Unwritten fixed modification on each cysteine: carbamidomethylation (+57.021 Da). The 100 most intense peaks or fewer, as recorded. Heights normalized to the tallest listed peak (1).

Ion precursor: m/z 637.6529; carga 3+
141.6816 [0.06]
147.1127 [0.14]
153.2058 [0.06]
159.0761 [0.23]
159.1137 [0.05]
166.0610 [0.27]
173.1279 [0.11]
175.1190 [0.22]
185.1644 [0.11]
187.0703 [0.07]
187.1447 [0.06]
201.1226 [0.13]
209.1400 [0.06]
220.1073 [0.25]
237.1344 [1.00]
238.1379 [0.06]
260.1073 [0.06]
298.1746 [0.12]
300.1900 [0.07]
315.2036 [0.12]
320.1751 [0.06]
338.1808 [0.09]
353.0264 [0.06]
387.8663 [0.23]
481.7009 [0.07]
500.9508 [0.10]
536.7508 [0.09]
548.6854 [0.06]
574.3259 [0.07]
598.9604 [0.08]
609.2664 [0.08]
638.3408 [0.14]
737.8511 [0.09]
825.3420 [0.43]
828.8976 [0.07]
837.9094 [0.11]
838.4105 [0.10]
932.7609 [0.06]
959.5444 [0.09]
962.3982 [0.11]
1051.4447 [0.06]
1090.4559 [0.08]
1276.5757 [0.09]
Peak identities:
175.1190  y1
609.2664  y5
825.3420  y7
962.3982  y8
481.7009  y8^2
1090.4559  y9
737.8511  y13^2
837.9094  y15^2
237.1344  b2
338.1808  b3
828.8976  y15-18^2
320.1751  b3-18
209.1400  a2
173.1279  TV-28 internal
201.1226  TV internal
300.1900  TVV internal
238.1379  b2 isotope
838.4105  y15^2 isotope
Suggested sequence: VHTVVVSVQHSESMSER
Reliability: very strong
PTMs: none | Chemical formula: C79H131N25O28S | Calculated monoisotopic mass: 1909.9316 Da | Precursor error: +2.8 ppm | Intensity explained: 52% | Backbone bonds with an ion: 8 of 16 | Source protein: S-adenosylmethionine synthase (TRIADDRAFT_64181, B3S5D6) | Neutral mass: 1909.937 Da | Order not fixed by the main ion series: V1-H2, V5-V8, S11-E12, S13-E16

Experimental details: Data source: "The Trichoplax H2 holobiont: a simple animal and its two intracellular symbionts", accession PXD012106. Source species: Trichoplax sp. H2. Sample conditions: material: whole animals. Enzyme used for proteolysis: trypsin. Acquisition: HCD on Q Exactive.